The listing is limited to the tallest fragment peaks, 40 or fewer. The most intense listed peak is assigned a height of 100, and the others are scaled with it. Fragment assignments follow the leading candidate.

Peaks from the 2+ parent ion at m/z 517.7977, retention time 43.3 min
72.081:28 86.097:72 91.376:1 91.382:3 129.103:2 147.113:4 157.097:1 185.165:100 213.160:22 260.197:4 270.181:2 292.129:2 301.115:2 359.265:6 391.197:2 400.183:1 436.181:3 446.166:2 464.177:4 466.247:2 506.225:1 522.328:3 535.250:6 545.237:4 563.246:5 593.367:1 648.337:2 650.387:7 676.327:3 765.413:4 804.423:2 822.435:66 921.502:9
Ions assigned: immonium V (72.08); immonium L/I (86.10); y1-H2O (129.10); y1 (147.11); int. VG (157.10); a2 (185.17); b2 (213.16); y2 (260.20); b3 (270.18); int. GAY (292.13); int. GN[+0.9840]GA (301.12); y3 (359.27); int. GAYV (391.20); y4 (522.33); y5 (593.37); a7 (648.34); y6 (650.39); b7 (676.33); y7 (765.41); y8 (822.44); y9 (921.50)
Likeliest peptide: LVGN[+0.9840]GAYVLK
Estimated confidence: 99%
Other possibilities: n/a
Monoisotopic mass: 1033.5808 Da | Precursor mass error: +0.0 ppm | Stretches of unproven order: none

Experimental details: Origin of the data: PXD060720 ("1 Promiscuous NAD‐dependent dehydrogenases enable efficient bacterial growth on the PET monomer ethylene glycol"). The sample was taken from Paracoccus denitrificans SD1. The study asks which enzymes let Paracoccus denitrificans grow on the PET monomer ethylene glycol. Label-free whole-cell proteomics compared cells grown on ethylene glycol with cells grown on glyoxylate, and also profiled laboratory-evolved strains grown on ethylene glycol. Experimental condition: material: cells. Peptides were generated by digestion with trypsin. The peptide ions were fragmented by HCD; the mass spectrometer was Orbitrap Exploris 480.